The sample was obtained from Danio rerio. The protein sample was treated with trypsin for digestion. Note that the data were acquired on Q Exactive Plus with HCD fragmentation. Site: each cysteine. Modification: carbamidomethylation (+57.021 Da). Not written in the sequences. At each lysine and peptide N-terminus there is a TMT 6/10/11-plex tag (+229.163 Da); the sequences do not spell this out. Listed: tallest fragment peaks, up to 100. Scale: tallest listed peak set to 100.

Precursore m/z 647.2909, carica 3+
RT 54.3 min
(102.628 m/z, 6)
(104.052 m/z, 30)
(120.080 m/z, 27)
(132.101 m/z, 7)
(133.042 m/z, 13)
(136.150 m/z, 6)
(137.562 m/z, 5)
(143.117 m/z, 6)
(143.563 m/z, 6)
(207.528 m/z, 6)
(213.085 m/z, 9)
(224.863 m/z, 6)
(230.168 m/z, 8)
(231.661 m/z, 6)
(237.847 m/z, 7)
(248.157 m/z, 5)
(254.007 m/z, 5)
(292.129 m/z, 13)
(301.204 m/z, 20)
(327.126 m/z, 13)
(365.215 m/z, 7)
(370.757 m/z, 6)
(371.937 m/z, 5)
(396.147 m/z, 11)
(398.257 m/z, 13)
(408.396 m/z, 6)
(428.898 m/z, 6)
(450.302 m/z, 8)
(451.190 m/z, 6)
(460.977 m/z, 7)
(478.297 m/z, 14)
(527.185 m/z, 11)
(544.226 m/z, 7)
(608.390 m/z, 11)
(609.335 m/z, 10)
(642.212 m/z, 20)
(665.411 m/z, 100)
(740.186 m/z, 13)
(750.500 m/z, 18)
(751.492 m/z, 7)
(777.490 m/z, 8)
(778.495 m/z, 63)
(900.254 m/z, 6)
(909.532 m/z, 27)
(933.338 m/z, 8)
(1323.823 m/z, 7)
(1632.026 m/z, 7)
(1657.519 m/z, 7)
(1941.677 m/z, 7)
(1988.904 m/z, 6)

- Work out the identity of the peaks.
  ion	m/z
y1+	132.101
y2+	292.129
b1+	301.204
b2+	398.257
b4+	608.390
b5+	665.411
b6+	778.495
b7+	909.532
y8-H3PO4+	933.338
a6+	750.500
int(PD)	213.085
int(PDN)	327.126
int(PPLG)	365.215
int(PPLGL)	478.297
int(PPLGLM)	609.335
int(PDNS(ph)MD)	740.186
Imm-M	104.052
Imm-C(cam)	133.042
cleaved tag	230.168

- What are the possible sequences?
  APPLGLMPDNS(ph)MDCL (99%)

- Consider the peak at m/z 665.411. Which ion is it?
  Ion b5+ is the peak at m/z 665.411: the first 5 residues (APPLG), charge 1+.

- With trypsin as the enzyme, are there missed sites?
  No missed cleavages.